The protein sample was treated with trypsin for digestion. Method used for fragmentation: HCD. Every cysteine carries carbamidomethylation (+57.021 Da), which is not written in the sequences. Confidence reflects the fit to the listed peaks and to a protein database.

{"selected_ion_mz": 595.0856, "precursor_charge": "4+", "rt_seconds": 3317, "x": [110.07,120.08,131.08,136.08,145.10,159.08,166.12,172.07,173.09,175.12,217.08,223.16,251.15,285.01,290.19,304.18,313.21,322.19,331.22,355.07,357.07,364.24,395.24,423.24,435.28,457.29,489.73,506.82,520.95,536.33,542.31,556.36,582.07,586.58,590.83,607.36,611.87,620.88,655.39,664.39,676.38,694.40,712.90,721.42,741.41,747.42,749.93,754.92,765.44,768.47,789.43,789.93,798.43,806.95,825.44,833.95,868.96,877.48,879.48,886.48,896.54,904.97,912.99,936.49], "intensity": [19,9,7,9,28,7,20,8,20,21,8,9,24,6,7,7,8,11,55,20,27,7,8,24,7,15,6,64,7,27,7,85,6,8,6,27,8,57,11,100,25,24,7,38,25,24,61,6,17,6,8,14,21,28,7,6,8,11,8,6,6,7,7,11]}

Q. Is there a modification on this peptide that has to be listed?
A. No, nothing to report.

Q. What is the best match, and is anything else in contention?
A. TALHLASANGNSEVVQLLLDRR, probable, 90%

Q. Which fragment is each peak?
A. 175.12 -> y1+; 331.22 -> y2+; 166.12 -> y2++; 457.29 -> y7++; 506.82 -> y8++; 556.36 -> y9++; 620.88 -> y10++; 664.39 -> y11++; 721.42 -> y12++; 749.93 -> y13++; 806.95 -> y14++; 173.09 -> b2+; 423.24 -> b4+; 536.33 -> b5+; 607.36 -> b6+; 304.18 -> b6++; 694.40 -> b7+; 765.44 -> b8+; 879.48 -> b9+; 936.49 -> b10+; 313.21 -> y2-H2O+; 542.31 -> y4-NH3+; 655.39 -> y5-NH3+; 768.47 -> y6-NH3+; 896.54 -> y7-NH3+; 611.87 -> y10-H2O++; 712.90 -> y12-NH3++; 741.41 -> y13-NH3++; 798.43 -> y14-NH3++; 833.95 -> y15-NH3++; 877.48 -> y16-NH3++; 912.99 -> y17-NH3++; 676.38 -> b7-H2O+; 747.42 -> b8-H2O+; 145.10 -> a2+; 395.24 -> a4+; 590.83 -> prec-NH3++++; 131.08 -> int AS-CO; 159.08 -> int AS; 172.07 -> int NG; 217.08 -> int SE; 223.16 -> int LH-CO; 251.15 -> int LH; 322.19 -> int ALH; 364.24 -> int LHL; 435.28 -> int ALHL; 110.07 -> imm. H

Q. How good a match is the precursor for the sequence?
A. Expected m/z 595.0791; deviation +10.9 ppm.

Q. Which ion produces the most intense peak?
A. m/z 664.39 is assigned as y11++, that is, the last 11 residues (SEVVQLLLDRR), charge 2+.

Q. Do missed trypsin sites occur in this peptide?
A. 1 altogether: after R21.